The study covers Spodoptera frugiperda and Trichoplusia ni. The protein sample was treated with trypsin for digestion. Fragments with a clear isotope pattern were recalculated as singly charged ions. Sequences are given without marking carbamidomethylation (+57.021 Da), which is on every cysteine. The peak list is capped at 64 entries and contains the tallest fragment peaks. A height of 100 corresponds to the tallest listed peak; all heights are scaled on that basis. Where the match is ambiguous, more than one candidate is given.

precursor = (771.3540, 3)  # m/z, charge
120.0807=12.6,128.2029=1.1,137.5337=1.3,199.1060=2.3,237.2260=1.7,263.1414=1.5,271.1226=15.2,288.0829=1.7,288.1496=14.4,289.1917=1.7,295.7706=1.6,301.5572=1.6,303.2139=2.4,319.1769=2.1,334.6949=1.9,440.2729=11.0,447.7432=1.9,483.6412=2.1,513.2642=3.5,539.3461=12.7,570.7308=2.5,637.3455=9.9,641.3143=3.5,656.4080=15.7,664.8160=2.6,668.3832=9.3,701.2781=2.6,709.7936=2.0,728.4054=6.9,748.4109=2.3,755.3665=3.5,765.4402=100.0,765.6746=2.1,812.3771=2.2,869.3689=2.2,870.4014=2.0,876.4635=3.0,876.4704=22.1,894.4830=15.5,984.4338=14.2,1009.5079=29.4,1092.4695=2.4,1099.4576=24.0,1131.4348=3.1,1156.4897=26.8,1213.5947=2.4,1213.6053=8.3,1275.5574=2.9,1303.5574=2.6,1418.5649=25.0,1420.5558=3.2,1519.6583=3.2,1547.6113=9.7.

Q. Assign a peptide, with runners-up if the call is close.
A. MRPQQNGGDDGFDEPEVHRK (0.99)

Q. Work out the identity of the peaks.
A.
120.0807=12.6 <immonium F>,128.2029=1.1 <unknown>,137.5337=1.3 <unknown>,199.1060=2.3 <unknown>,237.2260=1.7 <unknown>,263.1414=1.5 <unknown>,271.1226=15.2 <b2-NH3+>,288.0829=1.7 <int(GDD)>,288.1496=14.4 <b2+>,289.1917=1.7 <unknown>,295.7706=1.6 <unknown>,301.5572=1.6 <unknown>,303.2139=2.4 <y2+>,319.1769=2.1 <unknown>,334.6949=1.9 <y5++>,440.2729=11.0 <y3+>,447.7432=1.9 <y7++>,483.6412=2.1 <unknown>,513.2642=3.5 <b4+>,539.3461=12.7 <y4+>,570.7308=2.5 <unknown>,637.3455=9.9 <unknown>,641.3143=3.5 <b5+>,656.4080=15.7 <unknown>,664.8160=2.6 <y11++>,668.3832=9.3 <y5+>,701.2781=2.6 <b13-NH3++>,709.7936=2.0 <b13++>,728.4054=6.9 <unknown>,748.4109=2.3 <y6-NH3+>,755.3665=3.5 <b6+>,765.4402=100.0 <y6+>,765.6746=2.1 <prec-NH3+++>,812.3771=2.2 <b7+>,869.3689=2.2 <unknown>,870.4014=2.0 <unknown>,876.4635=3.0 <unknown>,876.4704=22.1 <y7-H2O+>,894.4830=15.5 <y7+>,984.4338=14.2 <b9+>,1009.5079=29.4 <y8+>,1092.4695=2.4 <unknown>,1099.4576=24.0 <b10+>,1131.4348=3.1 <unknown>,1156.4897=26.8 <b11+>,1213.5947=2.4 <y10+>,1213.6053=8.3 <unknown>,1275.5574=2.9 <a12+>,1303.5574=2.6 <b12+>,1418.5649=25.0 <b13+>,1420.5558=3.2 <unknown>,1519.6583=3.2 <unknown>,1547.6113=9.7 <b14+>.

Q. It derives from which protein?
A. Heterogeneous nuclear ribonucleoprotein A1, A2/B1 homolog (LOC118269926, A0A2H1VBA5, Spodoptera frugiperda), residues 1 to 20 (not unique: other genes encoding it, 1).

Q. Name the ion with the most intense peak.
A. The signal at m/z 765.4402 is annotated y6+: the last 6 residues (PEVHRK), charge 1+.

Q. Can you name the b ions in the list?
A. b2, b4, b5, b6, b7, b9, b10, b11, b12, b13 and b14.